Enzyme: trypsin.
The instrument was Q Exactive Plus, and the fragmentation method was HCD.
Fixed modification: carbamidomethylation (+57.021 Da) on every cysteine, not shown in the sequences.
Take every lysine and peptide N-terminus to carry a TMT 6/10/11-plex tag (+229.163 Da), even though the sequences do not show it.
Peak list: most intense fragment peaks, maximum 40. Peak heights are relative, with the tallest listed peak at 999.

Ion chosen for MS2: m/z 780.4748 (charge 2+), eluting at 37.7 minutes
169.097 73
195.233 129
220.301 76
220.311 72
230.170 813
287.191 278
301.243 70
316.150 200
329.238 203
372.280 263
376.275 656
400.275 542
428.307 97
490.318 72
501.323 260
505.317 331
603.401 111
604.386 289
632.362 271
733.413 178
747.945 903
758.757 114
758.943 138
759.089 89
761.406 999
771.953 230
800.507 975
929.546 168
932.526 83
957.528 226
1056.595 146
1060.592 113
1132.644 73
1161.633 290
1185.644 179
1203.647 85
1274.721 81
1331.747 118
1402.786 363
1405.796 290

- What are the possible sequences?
  1. VVTVEAELNK (99%)

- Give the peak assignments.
  230.17: intact tag; 301.24: a1; 329.24: b1; 376.28: y1; 428.31: b2; 490.32: y2; 603.40: y3; 771.95: p-NH3^2+; 932.53: y6; 1132.64: y8
Probably mixed in: GITMEPVVEK/2 at m/z 780.96, with 400.28: b2; 501.32: b3; 505.32: y2; 604.39: y3; 632.36: b4; 761.41: b5; 800.51: y5; 929.55: y6; 957.53: b7; 1056.60: b8; 1060.59: y7; 1161.63: y8; 1185.64: b9; 1274.72: y9